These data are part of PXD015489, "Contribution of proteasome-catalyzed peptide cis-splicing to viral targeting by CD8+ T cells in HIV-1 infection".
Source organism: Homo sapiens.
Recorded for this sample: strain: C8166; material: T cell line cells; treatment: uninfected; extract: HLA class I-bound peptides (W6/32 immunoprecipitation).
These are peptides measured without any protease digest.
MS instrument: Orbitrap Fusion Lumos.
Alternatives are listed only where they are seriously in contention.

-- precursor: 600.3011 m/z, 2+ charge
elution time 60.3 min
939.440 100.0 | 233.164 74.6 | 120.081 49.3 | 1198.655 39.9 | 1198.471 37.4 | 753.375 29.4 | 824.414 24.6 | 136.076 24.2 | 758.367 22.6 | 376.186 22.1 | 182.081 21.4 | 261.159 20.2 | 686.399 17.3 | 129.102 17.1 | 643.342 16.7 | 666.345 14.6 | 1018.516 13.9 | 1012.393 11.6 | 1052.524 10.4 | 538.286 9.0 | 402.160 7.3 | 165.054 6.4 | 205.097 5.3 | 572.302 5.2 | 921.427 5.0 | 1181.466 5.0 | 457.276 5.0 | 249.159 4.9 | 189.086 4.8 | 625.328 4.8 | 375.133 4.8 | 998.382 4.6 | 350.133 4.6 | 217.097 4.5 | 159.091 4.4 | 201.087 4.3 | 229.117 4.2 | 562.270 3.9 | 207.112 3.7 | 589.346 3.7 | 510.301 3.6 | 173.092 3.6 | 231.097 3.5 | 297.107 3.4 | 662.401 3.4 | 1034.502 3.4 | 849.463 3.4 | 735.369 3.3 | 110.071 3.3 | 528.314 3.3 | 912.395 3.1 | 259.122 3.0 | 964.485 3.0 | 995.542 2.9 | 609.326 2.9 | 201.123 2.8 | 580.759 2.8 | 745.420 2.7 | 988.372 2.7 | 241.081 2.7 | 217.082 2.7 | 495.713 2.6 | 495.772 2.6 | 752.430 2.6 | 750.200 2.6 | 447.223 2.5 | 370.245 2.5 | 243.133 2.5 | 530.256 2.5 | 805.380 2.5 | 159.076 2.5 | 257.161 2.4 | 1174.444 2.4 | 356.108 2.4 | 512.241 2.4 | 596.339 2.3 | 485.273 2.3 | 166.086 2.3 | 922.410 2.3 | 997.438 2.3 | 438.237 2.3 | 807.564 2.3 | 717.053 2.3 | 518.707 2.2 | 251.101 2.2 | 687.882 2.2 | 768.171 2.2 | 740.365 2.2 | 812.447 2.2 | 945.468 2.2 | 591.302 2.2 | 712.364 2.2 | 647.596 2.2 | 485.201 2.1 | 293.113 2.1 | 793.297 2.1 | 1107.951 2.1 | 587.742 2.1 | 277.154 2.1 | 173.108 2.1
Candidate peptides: {"FLDASGAKLDY": 0.99}
PTMs: none; Calculated monoisotopic mass: 1198.5870 Da; Precursor error: +0.5 ppm; Share of listed intensity explained: 54%; Bonds covered: 9 of 10; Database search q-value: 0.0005; From protein: eIF5-mimic protein 2 (BZW1, Q7L1Q6); Location: 53-63; Taxon: Homo sapiens; Precursor neutral mass: 1198.588 Da; Order not fixed by the main ion series: K8-L9
Labelled peaks: 939.440 y9; 233.164 a2; 120.081 immonium F; 753.375 y7; 824.414 y8; 136.076 immonium Y; 376.186 b3; 182.081 y1; 261.159 b2; 666.345 y6; 1018.516 b10; 1052.524 y10; 538.286 y4; 921.427 y9-H2O; 229.117 LD internal; 297.107 y2; 735.369 y7-H2O; 609.326 y5; 201.123 LD-CO internal; 447.223 b4; 370.245 GAKL internal; 159.076 AS internal; 257.161 GAK internal; 922.410 y9-NH3